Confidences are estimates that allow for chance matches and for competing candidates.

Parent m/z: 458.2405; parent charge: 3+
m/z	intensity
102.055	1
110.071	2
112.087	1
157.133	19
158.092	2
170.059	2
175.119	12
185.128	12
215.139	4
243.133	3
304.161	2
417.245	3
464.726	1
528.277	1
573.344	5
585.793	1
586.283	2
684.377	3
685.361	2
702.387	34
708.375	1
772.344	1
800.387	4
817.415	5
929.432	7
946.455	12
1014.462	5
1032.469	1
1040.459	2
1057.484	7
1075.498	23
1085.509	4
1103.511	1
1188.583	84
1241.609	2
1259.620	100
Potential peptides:
1. IALEEDERLER (99%)
Backbone bonds with an ion: 10 of 10
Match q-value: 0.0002
Residues whose order the peaks leave open: none
Identified fragments:
immonium E 102.055
immonium R-NH3 112.087
a2+ 157.133
y1-NH3+ 158.092
y1+ 175.119
b2+ 185.128
internal-LE-CO 215.139
internal-LE 243.133
y2+ 304.161
y3+ 417.245
y7-H2O++ 464.726
internal-ERLE 528.277
y4+ 573.344
y9-H2O++ 585.793
y9-NH3++ 586.283
y5-H2O+ 684.377
y5-NH3+ 685.361
y5+ 702.387
y6-NH3+ 800.387
y6+ 817.415
y7-NH3+ 929.432
y7+ 946.455
y8-H2O+ 1057.484
y8+ 1075.498
y9+ 1188.583
y10-H2O+ 1241.609
y10+ 1259.620

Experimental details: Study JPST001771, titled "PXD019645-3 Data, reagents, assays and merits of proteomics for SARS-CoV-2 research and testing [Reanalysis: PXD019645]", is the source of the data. Sample conditions: material: cells. For digestion, trypsin was used. Instrument = Orbitrap Fusion Lumos.